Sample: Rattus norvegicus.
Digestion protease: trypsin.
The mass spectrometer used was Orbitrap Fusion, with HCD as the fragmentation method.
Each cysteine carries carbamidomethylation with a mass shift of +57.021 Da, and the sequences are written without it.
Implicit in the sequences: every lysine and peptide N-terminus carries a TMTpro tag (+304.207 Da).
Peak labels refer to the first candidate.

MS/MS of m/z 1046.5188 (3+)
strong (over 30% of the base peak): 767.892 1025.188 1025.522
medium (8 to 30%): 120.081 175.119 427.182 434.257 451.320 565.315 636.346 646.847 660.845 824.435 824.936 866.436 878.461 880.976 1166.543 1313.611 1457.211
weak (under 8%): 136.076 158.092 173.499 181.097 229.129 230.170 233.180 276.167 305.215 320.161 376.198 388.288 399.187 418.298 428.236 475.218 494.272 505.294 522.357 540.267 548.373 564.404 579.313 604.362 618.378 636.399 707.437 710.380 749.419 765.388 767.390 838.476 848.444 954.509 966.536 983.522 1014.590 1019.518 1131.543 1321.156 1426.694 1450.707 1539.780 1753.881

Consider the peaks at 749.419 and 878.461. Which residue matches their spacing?
The spacing of 129.042 matches glutamate (E), whose residue mass is 129.043.

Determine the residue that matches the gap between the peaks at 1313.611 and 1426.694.
Gap 113.083: leucine or isoleucine (L/I), residue mass 113.084.

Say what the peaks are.
120.081 [imm. F]; 136.076 [imm. Y]; 158.092 [y1-NH3+]; 175.119 [y1+]; 229.129 [y2-NH3+]; 305.215 [tag ion]; 320.161 [int ATF]; 376.198 [y3-NH3+]; 434.257 [b1+]; 475.218 [int PYVD]; 494.272 [y4+]; 505.294 [b2+]; 618.378 [b3+]; 636.346 [y6+]; 749.419 [b4+]; 765.388 [y7+]; 866.436 [y8+]; 878.461 [b5+]; 1025.188 [precursor-CH4SO+++]; 1025.522 [precursor-CH4SO+++ 13C]; 1166.543 [y11+]; 1313.611 [y12+]; 1426.694 [y13+]; 1539.780 [y14+]; 1753.881 [y16+]

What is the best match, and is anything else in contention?
1. EALMEVM[Oxidation]PYVDILFGNETEAATFAR (confidence 99%)

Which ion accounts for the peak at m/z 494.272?
The annotation at m/z 494.272 is y4+, which stands for the last 4 residues (TFAR), charge 1+.

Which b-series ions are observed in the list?
b1, b2, b3, b4 and b5.

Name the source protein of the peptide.
Adenosine kinase (Adk, Q64640), residues 224 to 248.